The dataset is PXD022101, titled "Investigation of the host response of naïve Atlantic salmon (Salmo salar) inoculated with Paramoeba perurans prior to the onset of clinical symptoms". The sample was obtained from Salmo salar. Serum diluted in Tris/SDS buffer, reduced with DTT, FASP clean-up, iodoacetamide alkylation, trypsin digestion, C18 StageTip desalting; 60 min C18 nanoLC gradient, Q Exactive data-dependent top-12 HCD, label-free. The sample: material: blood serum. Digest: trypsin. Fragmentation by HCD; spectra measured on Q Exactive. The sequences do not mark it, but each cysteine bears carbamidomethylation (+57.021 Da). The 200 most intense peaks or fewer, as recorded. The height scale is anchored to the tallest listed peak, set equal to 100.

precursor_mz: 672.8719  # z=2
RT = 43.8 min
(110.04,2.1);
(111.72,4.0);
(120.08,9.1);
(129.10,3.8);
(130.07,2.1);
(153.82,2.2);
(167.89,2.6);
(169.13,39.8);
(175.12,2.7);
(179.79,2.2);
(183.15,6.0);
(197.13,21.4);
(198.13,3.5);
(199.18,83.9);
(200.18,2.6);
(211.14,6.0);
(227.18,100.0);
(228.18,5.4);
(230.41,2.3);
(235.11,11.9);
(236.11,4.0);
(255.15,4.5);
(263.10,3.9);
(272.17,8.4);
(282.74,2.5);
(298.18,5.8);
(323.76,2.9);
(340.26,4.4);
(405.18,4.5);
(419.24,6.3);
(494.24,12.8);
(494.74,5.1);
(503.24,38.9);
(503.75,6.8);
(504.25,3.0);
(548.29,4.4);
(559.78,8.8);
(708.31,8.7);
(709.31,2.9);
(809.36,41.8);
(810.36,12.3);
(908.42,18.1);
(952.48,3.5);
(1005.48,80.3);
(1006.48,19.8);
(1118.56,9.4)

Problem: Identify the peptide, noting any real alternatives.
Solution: LLLPVTCEFPR
Confidence: 0.99
Could also be: n/a

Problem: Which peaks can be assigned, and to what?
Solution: b2 227.18 | a2 199.18 | y8 1005.48 | y6 809.36 | int. PV-CO 169.13 | y8++ 503.24 | int. PV 197.13 | y8 isotope 1006.48 | y7 908.42 | y8-H2O++ 494.24 | y6 isotope 810.36 | y9 1118.56 | immonium F 120.08 | y9++ 559.78 | y5 708.31 | y2 272.17 | y8++ isotope 503.75 | y3 419.24 | int. LP 211.14 | int. LP-CO 183.15 | int. PVT 298.18 | b2 isotope 228.18 | y8-H2O++ isotope 494.74 | y2-NH3 255.15 | y6++ 405.18 | y4 548.29 | b3 340.26 | int. PV isotope 198.13 | y8++ 2nd isotope 504.25 | y5 isotope 709.31 | y1 175.12 | a2 isotope 200.18

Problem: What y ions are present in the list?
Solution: y1, y2, y3, y4, y5, y6, y7, y8 and y9.

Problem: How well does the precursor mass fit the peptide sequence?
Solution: The m/z should be 672.8708 in theory, so the error is +1.6 ppm.